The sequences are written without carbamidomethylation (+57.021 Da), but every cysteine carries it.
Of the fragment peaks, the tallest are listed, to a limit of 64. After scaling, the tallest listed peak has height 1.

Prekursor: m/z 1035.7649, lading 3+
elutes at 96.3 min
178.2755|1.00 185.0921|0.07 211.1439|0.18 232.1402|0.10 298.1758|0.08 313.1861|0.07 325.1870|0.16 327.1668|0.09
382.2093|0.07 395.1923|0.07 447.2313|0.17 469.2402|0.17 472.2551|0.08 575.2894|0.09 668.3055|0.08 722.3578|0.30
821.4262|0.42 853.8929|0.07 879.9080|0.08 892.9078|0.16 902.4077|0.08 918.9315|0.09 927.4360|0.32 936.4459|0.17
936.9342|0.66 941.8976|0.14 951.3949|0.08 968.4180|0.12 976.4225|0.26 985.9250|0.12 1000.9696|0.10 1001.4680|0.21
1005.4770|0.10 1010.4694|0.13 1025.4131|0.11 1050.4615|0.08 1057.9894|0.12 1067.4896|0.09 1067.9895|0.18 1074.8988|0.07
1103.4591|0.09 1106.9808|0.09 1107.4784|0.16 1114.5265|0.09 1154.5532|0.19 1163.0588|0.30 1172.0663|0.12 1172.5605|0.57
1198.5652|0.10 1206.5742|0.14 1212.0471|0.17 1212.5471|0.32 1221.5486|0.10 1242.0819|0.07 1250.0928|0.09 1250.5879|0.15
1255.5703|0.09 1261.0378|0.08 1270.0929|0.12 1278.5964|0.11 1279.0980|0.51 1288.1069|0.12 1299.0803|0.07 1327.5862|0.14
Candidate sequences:
  AAIGSSPLNFPS[Phospho]SS[Phospho]QRQNS[Phospho]DVFQSQGR (0.30)
  AAIGSSPLNFPS[Phospho]S[Phospho]SQRQNS[Phospho]DVFQSQGR (0.30)
  AAIGSSPLNFPSS[Phospho]S[Phospho]QRQNS[Phospho]DVFQSQGR (0.20)
  something unlisted (0.20)
Neutral mass: 3104.273 Da
Ion assignments (first sequence): 232.1402 is y2, 313.1861 is b4, 382.2093 is b5-H2O, 447.2313 is y4, 469.2402 is b6-H2O, 575.2894 is y5, 722.3578 is y6, 821.4262 is y7, 936.4459 is y8, 1005.4770 is y9-H3PO4, 1025.4131 is y17-H3PO4^2+, 1103.4591 is y9, 1261.0378 is y21-H3PO4^2+

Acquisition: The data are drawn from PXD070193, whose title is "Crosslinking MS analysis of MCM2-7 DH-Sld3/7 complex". Origin (species): Saccharomyces cerevisiae. Recorded for this sample: run type: fraction series; material: purified MCM2-7 double hexamer-Sld3/Sld7 protein complex; treatment: BS3 crosslinking; dose: 5 mM BS3; extract: tryptic peptides, size exclusion enriched crosslinked peptides; fraction: SEC fraction 10. Digested with trypsin. What were the spectra measured on? Orbitrap Fusion Lumos.